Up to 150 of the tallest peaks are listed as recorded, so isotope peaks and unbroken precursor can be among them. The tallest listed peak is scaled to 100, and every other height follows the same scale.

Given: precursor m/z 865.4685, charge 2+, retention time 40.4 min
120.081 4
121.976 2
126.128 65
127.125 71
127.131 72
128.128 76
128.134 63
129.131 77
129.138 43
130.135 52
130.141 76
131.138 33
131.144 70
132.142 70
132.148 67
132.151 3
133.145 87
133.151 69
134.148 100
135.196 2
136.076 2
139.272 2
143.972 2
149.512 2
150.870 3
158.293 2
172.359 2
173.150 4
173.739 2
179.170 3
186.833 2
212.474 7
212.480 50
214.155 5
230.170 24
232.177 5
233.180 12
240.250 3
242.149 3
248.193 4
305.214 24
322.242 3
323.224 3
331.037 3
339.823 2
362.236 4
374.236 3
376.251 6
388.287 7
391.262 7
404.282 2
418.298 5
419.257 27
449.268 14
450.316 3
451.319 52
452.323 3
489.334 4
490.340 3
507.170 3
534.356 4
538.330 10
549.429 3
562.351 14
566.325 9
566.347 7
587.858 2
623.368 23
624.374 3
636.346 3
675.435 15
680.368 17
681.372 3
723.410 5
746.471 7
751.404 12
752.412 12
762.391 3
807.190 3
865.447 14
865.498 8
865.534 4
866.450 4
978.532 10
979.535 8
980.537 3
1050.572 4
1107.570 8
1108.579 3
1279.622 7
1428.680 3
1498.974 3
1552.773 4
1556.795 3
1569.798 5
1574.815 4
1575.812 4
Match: (+304.21)-NFNANLEGDK(+304.21)
Posterior probability: 99%
Molecular formula: C63[13C]14H122N16[15N]4O24
Precursor mass error: -3.9 ppm
Share of listed intensity explained: 81%
Precursor neutral mass: 1728.922 Da
Order not fixed by the main ion series: N5-L6
Fragment matches: tag reporter at 134.148 | tag reporter at 133.145 | tag reporter at 129.131 | tag reporter at 130.141 | tag reporter at 128.128 | tag reporter at 127.131 | tag reporter at 127.125 | tag reporter at 132.142 | tag reporter at 131.144 | tag reporter at 133.151 | tag reporter at 132.148 | tag reporter at 126.128 | tag reporter at 128.134 | tag reporter at 130.135 | y1 at 451.319 | tag reporter at 129.138 | tag reporter at 131.138 | b1 at 419.257 | tag ion at 305.214 | y3 at 623.368 | b3 at 680.368 | y4 at 752.412 | b4 at 751.404 | a2 at 538.330 | b6 at 978.532 | b2 at 566.325 | b7 at 1107.570 | b6 13C at 979.535 | a1 at 391.262 | y2 at 566.347 | b9 at 1279.622 | a4 at 723.410 | F immonium at 120.081 | y7 at 1050.572 | b3 13C at 681.372 | y1 13C at 452.323 | y3 13C at 624.374 | b6 13C2 at 980.537 | b7 13C at 1108.579 | tag reporter at 132.151

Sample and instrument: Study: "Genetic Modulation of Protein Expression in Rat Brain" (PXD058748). This sample is of Rattus norvegicus origin. Sample conditions: material: whole brain. Cleavage enzyme: trypsin. Mass spectrometer: Orbitrap Fusion. Fragmentation method: HCD.